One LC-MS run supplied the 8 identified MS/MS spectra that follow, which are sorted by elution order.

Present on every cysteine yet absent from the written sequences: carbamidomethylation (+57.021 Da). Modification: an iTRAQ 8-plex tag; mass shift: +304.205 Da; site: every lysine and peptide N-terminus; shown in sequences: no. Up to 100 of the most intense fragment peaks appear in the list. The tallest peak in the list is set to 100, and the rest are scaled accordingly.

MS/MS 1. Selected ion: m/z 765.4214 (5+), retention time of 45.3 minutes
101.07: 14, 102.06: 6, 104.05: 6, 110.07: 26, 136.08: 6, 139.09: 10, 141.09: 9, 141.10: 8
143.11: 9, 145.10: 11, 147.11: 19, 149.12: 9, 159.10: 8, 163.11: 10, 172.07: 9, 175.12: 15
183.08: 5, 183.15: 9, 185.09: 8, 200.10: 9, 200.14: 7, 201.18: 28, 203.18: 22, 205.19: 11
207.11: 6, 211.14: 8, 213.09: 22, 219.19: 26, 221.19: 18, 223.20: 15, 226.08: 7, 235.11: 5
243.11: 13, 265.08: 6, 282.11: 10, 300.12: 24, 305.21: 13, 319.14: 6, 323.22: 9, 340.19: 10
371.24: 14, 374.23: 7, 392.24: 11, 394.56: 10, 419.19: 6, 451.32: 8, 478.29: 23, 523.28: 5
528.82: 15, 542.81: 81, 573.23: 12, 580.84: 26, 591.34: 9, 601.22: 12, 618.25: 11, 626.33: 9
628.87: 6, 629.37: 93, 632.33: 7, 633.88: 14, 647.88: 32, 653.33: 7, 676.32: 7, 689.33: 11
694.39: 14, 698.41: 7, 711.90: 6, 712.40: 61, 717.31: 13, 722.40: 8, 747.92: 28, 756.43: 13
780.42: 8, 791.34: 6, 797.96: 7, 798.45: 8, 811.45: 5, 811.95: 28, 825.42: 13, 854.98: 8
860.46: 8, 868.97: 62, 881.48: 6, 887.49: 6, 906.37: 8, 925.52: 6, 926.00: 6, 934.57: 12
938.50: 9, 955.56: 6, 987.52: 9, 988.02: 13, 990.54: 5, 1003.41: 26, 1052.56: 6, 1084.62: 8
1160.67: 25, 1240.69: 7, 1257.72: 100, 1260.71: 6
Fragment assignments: 175.12 [y1+] | 371.24 [y3+] | 934.57 [y5+] | 1160.67 [y7+] | 580.84 [y7++] | 1257.72 [y8+] | 629.37 [y8++] | 881.48 [y13++] | 626.33 [y14+++] | 987.52 [y15++] | 392.24 [b1+] | 523.28 [b2+] | 478.29 [b3++] | 1084.62 [b4+] | 542.81 [b4++] | 591.34 [b5++] | 647.88 [b6++] | 712.40 [b7++] | 747.92 [b8++] | 811.95 [b9++] | 868.97 [b10++] | 925.52 [b11++] | 1240.69 [y8-NH3+] | 860.46 [b10-NH3++] | 172.07 [internal-GN] | 183.15 [internal-PL-CO] | 185.09 [internal-PD-CO] | 200.10 [internal-AQ] | 207.11 [internal-SF-CO] | 211.14 [internal-PL] | 213.09 [internal-PD] | 235.11 [internal-SF] | 243.11 [internal-QN] | 282.11 [internal-PDS-H2O] | 300.12 [internal-PDS] | 319.14 [internal-FGN] | 340.19 [internal-EPL] | 618.25 [internal-PDSFGN] | 887.49 [internal-PPEMK] | 101.07 [Imm-Q] | 102.06 [Imm-E] | 104.05 [Imm-M]
Shortlist:
#1 SMKEPLEAQNIPDSFGNVPPEMKPVR (near certain)
Calculated monoisotopic mass: 3822.0576 Da | Source protein: Latexin (LXN, G1DGD9) | Protein positions: 112-137 | Residues the ladder does not order: S14-V18, P20-E21, M22-K23, P24-V25

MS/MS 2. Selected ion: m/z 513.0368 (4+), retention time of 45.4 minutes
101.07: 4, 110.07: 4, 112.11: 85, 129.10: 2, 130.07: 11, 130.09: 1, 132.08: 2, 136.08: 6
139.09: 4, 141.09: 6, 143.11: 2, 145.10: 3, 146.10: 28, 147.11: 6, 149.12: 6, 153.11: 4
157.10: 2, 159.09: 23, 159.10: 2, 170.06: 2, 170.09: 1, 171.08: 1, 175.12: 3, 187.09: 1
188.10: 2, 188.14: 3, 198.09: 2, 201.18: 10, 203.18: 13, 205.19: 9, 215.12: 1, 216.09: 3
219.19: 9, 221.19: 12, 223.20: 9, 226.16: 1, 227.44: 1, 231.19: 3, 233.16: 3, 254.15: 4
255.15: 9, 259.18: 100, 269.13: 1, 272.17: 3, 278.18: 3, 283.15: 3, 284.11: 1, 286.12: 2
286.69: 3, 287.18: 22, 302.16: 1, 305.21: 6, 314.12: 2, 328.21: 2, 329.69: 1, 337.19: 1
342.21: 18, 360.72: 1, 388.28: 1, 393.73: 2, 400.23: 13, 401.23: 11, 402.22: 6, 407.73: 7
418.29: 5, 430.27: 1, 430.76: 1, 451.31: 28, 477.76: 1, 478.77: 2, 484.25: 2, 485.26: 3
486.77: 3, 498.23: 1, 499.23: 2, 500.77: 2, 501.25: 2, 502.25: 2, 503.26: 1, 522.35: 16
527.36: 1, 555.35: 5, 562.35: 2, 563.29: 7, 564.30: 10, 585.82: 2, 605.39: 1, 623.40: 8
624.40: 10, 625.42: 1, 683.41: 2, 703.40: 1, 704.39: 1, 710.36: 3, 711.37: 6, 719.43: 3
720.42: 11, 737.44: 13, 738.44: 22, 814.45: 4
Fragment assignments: 451.31 [y1+] | 418.29 [b1+] | 555.35 [b2+] | 278.18 [b2++] | 683.41 [b3+] | 342.21 [b3++] | 814.45 [b4+] | 407.73 [b4++] | 500.77 [b5++] | 585.82 [b7++] | 562.35 [y2-NH3+] | 527.36 [a2+] | 101.07 [Imm-Q] | 110.07 [Imm-H] | 159.09 [Imm-W]
Shortlist:
#1 LHQMWLGWNQK (near certain)
Calculated monoisotopic mass: 2048.1239 Da | Residues the ladder does not order: L6-G7, W8-Q10

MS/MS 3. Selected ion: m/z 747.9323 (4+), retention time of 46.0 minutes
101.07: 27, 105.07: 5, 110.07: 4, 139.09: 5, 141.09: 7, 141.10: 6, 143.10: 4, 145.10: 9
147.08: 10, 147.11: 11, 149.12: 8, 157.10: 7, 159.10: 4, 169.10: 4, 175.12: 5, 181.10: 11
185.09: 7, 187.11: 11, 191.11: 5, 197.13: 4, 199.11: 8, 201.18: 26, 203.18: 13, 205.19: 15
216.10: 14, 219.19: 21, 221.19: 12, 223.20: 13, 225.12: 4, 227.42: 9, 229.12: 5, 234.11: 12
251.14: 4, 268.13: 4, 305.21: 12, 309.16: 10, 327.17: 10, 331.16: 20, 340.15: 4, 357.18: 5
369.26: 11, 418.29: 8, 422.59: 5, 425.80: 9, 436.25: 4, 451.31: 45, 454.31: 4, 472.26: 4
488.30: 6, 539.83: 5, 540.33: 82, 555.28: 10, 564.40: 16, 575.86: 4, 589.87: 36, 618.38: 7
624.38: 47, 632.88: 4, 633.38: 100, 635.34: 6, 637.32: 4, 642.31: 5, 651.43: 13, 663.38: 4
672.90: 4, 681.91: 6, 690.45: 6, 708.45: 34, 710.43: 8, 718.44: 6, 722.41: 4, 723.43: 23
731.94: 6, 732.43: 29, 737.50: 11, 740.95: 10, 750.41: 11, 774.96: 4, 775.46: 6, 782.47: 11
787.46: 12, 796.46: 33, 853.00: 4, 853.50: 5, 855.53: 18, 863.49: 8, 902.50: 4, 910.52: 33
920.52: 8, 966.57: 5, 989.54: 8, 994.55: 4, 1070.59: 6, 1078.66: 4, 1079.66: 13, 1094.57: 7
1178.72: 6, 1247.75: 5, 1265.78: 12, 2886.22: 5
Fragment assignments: 451.31 [y1+] | 564.40 [y2+] | 651.43 [y3+] | 708.45 [y4+] | 855.53 [y5+] | 737.50 [b1+] | 369.26 [b1++] | 425.80 [b2++] | 454.31 [b3++] | 1079.66 [b5+] | 540.33 [b5++] | 1178.72 [b6+] | 589.87 [b6++] | 633.38 [b7++] | 681.91 [b8++] | 732.43 [b9++] | 796.46 [b10++] | 853.00 [b11++] | 910.52 [b12++] | 690.45 [y4-H2O+] | 1247.75 [b7-H2O+] | 624.38 [b7-H2O++] | 672.90 [b8-H2O++] | 723.43 [b9-H2O++] | 787.46 [b10-H2O++] | 994.55 [b14-H2O++] | 157.10 [internal-SP-CO] | 181.10 [internal-PT-H2O] | 185.09 [internal-SP] | 199.11 [internal-PT] | 327.17 [internal-PTQ] | 555.28 [internal-PTQID] | 101.07 [Imm-Q] | 305.21 [tag ion] | 853.50 [b11++ isotope]
Shortlist:
#1 KLGGDVSPTQIDVSQFGSLK (near certain)
Calculated monoisotopic mass: 2987.7060 Da | Source protein: Microtubule associated protein 1B (MAP1B, A0A452EI94) | Protein positions: 1495-1514 | Residues the ladder does not order: G4-D5, V13-Q15

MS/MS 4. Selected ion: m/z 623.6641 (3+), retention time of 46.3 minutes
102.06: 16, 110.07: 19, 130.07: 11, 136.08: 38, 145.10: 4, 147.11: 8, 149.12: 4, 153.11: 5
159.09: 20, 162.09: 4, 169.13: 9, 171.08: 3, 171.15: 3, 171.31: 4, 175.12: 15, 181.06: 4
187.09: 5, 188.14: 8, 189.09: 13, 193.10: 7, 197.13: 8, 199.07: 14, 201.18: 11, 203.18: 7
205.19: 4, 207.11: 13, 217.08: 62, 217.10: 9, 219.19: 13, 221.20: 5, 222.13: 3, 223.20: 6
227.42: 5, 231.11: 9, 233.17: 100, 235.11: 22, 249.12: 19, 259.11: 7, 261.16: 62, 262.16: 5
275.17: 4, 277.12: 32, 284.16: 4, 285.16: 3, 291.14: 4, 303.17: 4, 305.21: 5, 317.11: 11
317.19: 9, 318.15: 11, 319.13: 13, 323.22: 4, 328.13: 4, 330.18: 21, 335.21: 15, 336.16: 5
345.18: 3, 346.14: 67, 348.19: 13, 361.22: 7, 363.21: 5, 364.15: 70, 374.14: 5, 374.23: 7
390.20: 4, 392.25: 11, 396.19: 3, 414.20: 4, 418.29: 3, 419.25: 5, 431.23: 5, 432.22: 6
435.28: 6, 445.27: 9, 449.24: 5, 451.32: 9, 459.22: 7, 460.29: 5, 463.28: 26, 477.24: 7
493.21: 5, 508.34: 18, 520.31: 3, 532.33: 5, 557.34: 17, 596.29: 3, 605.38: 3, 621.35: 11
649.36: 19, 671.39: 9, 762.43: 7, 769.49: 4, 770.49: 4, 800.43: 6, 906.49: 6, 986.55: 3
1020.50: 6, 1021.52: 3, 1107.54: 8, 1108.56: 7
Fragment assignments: 175.12 [y1+] | 361.22 [y3+] | 460.29 [y4+] | 557.34 [y5+] | 671.39 [y6+] | 800.43 [y7+] | 1020.50 [y9+] | 1107.54 [y10+] | 392.25 [b1+] | 463.28 [b2+] | 649.36 [b3+] | 762.43 [b4+] | 906.49 [b6+] | 445.27 [b2-H2O+] | 435.28 [a2+] | 102.06 [Imm-E] | 136.08 [Imm-Y] | 159.09 [Imm-W] | 305.21 [tag ion]
Shortlist:
#1 SAWLSGYENPVVSR (near certain)
Calculated monoisotopic mass: 1867.9735 Da | Residues the ladder does not order: V12-S13

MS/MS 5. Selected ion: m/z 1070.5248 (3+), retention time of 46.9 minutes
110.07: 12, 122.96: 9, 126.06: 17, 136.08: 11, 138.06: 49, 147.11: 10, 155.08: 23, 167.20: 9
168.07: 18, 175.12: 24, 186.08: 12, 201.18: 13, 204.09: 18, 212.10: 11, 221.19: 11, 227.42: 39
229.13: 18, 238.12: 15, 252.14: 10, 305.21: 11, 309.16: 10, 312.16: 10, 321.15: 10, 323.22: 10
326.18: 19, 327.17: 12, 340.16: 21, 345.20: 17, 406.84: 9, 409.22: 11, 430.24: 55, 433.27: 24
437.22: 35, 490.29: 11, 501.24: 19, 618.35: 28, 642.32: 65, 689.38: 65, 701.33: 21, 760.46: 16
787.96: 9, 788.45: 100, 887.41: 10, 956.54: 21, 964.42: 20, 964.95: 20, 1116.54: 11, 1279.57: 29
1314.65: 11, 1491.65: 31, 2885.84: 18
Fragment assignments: 175.12 [y1+] | 501.24 [y3+] | 701.33 [y5+] | 887.41 [y6+] | 1279.57 [y10+] | 1491.65 [y12+] | 964.42 [y17++] | 433.27 [b1+] | 490.29 [b2+] | 618.35 [b3+] | 689.38 [b4+] | 788.45 [b5+] | 956.54 [b7+] | 321.15 [y2-NH3+] | 760.46 [a5+] | 212.10 [internal-PGG] | 252.14 [internal-PPG] | 309.16 [internal-PPGG] | 327.17 [internal-APTG] | 340.16 [internal-PGGQ] | 437.22 [internal-PPGGQ] | 136.08 [Imm-Y] | 305.21 [tag ion]
Shortlist:
#1 QGQAVPAPTGAPPGGQPDYSAAWAEYYR (very likely)
Calculated monoisotopic mass: 3208.5521 Da | Source protein: Far upstream element-binding protein 1 (FUBP1, A0A452EGN5) | Protein positions: 634-661 | Residues the ladder does not order: P6-A7, P8-A11, P12-Q16, P17-D18, Y19-A22, A24-E25

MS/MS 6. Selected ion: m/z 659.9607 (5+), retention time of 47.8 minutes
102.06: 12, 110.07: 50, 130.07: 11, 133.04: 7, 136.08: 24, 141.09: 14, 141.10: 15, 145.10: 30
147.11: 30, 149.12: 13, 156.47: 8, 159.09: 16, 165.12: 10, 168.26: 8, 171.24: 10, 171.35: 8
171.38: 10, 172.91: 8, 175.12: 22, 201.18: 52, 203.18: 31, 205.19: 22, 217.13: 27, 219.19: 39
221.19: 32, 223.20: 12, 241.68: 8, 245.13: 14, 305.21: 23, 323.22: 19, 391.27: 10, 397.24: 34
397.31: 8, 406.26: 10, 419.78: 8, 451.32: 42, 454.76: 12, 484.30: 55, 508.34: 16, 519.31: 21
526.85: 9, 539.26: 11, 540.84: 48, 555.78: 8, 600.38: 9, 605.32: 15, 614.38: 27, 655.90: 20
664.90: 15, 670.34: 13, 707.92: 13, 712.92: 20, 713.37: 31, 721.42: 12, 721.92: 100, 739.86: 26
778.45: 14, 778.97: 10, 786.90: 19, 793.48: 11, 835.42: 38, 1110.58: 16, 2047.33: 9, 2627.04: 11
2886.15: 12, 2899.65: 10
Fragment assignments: 175.12 [y1+] | 793.48 [y4+] | 397.24 [y4++] | 454.76 [y5++] | 1110.58 [y7+] | 555.78 [y7++] | 605.32 [y8++] | 713.37 [y10++] | 786.90 [y11++] | 835.42 [y12++] | 406.26 [b1+] | 419.78 [b2++] | 484.30 [b3++] | 540.84 [b4++] | 614.38 [b5++] | 664.90 [b6++] | 721.92 [b7++] | 778.45 [b8++] | 655.90 [b6-H2O++] | 712.92 [b7-H2O++] | 102.06 [Imm-E]
Shortlist:
#1 TKEIFTNLAPFSEVSDDGEKR (near certain)
Calculated monoisotopic mass: 3294.7864 Da | Residues the ladder does not order: S12-E13, S15-D16, G18-K20

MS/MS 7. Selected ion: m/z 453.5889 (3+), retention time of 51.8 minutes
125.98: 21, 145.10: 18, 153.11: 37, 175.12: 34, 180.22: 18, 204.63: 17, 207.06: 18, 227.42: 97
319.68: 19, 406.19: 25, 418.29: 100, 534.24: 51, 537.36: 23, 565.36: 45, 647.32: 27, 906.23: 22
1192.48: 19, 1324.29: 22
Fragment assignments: 175.12 [y1+] | 406.19 [y3+] | 534.24 [y4+] | 647.32 [y5+] | 418.29 [b1+] | 565.36 [b2+] | 537.36 [a2+]
Shortlist:
#1 LFFIQACR (near certain)
Calculated monoisotopic mass: 1357.7483 Da | Residues the ladder does not order: A6-C7

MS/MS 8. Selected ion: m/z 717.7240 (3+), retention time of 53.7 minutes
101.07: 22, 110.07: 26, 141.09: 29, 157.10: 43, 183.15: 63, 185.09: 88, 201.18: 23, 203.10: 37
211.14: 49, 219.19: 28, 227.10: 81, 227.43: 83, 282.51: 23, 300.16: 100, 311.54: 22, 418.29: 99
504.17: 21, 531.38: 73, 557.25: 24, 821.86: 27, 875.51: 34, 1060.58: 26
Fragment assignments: 203.10 [y2+] | 300.16 [y3+] | 418.29 [b1+] | 531.38 [b2+] | 875.51 [b5+] | 1060.58 [b7+] | 185.09 [y2-H2O+] | 183.15 [internal-IP-CO] | 211.14 [internal-IP] | 227.10 [internal-PE] | 101.07 [Imm-Q]
Shortlist:
#1 LLTQDQGQGGIPLPEPSP (very likely)
Calculated monoisotopic mass: 2150.1526 Da | Source protein: Platelet-activating factor acetylhydrolase IB subunit alpha1 (PAFAH1B3, A0A452FAG7) | Protein positions: 215-232 | Residues the ladder does not order: T3-D5, Q6-G7, Q8-E15, S17-P18

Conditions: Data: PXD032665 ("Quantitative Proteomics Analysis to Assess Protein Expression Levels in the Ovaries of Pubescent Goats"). The specimen is from Capra hircus. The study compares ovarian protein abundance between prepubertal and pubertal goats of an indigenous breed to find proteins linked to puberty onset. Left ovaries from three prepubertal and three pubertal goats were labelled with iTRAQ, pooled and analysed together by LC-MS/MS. Conditions of this sample: strain: Anhui white goat; material: ovary; itraq mix: prepubertal and pubertal ovaries. Proteolysis: trypsin. The mass spectrometer used for acquisition was Q Exactive HF.